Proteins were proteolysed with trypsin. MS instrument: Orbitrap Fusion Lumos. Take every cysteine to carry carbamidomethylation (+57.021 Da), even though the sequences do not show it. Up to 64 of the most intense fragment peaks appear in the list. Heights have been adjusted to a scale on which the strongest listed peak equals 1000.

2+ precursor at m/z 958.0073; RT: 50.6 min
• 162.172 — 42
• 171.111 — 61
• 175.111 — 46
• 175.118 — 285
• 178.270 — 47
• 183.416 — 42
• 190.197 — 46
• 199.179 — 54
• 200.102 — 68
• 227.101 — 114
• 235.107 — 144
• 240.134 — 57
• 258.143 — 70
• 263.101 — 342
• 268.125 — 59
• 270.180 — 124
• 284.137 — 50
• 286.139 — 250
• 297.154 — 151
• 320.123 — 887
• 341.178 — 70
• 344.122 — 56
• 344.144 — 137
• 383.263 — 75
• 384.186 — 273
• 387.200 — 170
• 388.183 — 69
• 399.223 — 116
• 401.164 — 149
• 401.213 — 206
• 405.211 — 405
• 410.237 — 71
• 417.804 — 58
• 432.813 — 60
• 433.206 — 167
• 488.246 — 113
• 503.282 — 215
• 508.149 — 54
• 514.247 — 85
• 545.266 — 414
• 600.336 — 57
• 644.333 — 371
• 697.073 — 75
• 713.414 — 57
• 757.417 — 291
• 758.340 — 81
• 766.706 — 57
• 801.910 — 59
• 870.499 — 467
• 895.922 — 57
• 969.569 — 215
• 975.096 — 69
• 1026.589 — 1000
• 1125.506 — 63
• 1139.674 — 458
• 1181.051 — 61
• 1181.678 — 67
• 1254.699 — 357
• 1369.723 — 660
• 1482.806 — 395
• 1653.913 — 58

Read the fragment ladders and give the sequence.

The precursor appears at m/z 958.0073 with charge 2+; its neutral mass is 1914.000 Da.

y ladder (C-terminus first), start = water + proton (19.018):
y1 175.118: +156.100 = R
y3 401.213: +226.095 = possibly E + P (order not shown)
y4 488.246: +87.033 = S
y5 545.266: +57.020 = G
y6 644.333: +99.067 = V
y7 757.417: +113.084 = L/I
y8 870.499: +113.082 = L/I
y9 969.569: +99.070 = V
y10 1026.589: +57.020 = G
y11 1139.674: +113.085 = L/I
y12 1254.699: +115.025 = D
y13 1369.723: +115.024 = D
y14 1482.806: +113.083 = L/I
Last y ion to MH+: 432.20 = a gap that this step does not resolve

Start at 1.007 (a proton) and follow the b series from the N-terminus:
b2 263.101: +262.094 = possibly D + F, or M + M (order not shown)
b3 320.123: +57.022 = G
b4 433.206: +113.083 = L/I

Putting the steps together: <gap 262.094>GLLDDLGVLLVGS<gap 226.095>R. This is not a full sequence. L stands for leucine or isoleucine, which have the same mass.

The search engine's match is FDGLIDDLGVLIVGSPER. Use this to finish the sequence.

262.094 = FD (calculated 262.095)
226.095 = PE (calculated 226.095)
Peptide mass: 1914.010 Da (calculated).

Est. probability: 99%
Fragment matches: 175.118 -> y1 +R, 401.213 -> y3 +PE, 488.246 -> y4 +S, 545.266 -> y5 +G, 644.333 -> y6 +V, 757.417 -> y7 +I, 870.499 -> y8 +L, 969.569 -> y9 +V, 1026.589 -> y10 +G, 1139.674 -> y11 +L, 1254.699 -> y12 +D, 1369.723 -> y13 +D, 1482.806 -> y14 +I, 263.101 -> b2 +FD, 320.123 -> b3 +G, 433.206 -> b4 +L, 384.186 -> y3-17, 235.107 -> a2, 405.211 -> a4, 171.111 -> GL internal, 227.101 -> PE internal, 270.180 -> LGV internal, 286.139 -> DGL internal, 341.178 -> VGSP internal, 344.144 -> IDD internal, 383.263 -> LGVL internal, 399.223 -> DGLI internal, 401.164 -> DDLG internal